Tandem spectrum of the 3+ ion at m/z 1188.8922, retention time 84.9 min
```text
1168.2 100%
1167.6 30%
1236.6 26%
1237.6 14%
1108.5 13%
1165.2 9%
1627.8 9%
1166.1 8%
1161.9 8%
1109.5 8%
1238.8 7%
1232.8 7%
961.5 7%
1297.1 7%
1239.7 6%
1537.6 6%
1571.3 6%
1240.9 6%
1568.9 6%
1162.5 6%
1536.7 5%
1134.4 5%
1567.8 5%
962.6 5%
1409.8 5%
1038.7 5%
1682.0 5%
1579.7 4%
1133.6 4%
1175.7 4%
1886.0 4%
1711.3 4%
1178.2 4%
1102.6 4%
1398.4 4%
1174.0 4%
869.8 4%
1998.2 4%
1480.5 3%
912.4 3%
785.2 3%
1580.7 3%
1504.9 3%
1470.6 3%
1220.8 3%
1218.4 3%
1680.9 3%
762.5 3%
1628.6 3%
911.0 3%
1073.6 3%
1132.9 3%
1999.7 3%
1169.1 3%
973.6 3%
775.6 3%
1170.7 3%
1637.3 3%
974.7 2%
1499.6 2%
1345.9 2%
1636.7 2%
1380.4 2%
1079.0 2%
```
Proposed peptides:
- [Carbamidomethyl]-FRC[Carbamidomethyl]PETLFQPSFIGMESAGIHETTYNSIM[Oxidation]K [less likely, 25%]
- FRC[Carbamidomethyl]PE[Carbamidomethyl]TLFQPSFIGMESAGIHETTYNSIM[Oxidation]K [less likely, 10%]
Ions assigned, assuming the first: b7 at 961.5, b7 13C at 962.6, y8 at 973.6, y9 at 1102.6, b8 at 1108.5, b8 13C at 1109.5, y21^2 at 1165.2, b9 at 1236.6, b9 13C at 1237.6, b27^2 at 1579.7

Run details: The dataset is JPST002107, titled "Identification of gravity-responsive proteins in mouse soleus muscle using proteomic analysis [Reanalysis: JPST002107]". Sampled organism(s): Mus musculus. Protease used: trypsin. Analysis was carried out on LTQ Orbitrap Elite. MS2 resolution: low (0.5 m/z tolerance).